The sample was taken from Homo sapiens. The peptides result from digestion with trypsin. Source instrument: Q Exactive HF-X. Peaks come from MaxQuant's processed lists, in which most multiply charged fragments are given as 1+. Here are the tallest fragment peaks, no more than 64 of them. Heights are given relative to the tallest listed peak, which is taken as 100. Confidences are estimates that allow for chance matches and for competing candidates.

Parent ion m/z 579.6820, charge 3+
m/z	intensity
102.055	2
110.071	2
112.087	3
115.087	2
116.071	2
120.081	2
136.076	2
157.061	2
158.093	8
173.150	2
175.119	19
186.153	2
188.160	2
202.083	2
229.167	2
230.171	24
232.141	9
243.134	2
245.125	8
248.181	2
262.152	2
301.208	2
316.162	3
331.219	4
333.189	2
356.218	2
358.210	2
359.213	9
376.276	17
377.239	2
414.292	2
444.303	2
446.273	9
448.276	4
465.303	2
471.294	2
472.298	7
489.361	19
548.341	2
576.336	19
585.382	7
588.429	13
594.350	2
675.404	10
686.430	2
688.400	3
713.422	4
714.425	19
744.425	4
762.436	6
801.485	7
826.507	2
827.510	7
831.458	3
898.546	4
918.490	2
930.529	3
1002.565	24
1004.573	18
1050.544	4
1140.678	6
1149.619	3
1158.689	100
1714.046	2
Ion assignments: immonium F = 120.081 | tag ion = 230.171 | y1 = 376.276 | b1 = 377.239 | b2 = 448.276 | y2 = 489.361 | a3 = 548.341 | b3 = 576.336 | y3 = 588.429 | b4 = 675.404 | b5-H2O = 744.425 | b5 = 762.436 | b6-H2O = 831.458 | b7-H2O = 918.490 | b8 = 1050.544 | b9 = 1149.619
Suggested sequence: [+229.1629]-FAQVSSSNVVLK[+229.1629], 0.99
Mods: a TMT 6/10/11-plex tag on the N-terminus and a TMT 6/10/11-plex tag on K12
Formula: C73[13C]8H135N17[15N]2O22
Backbone bonds with an ion: 9 of 11
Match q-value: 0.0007
Protein's organism: Homo sapiens
Precursor neutral mass: 1736.024 Da
Residues whose order the peaks leave open: S6-N8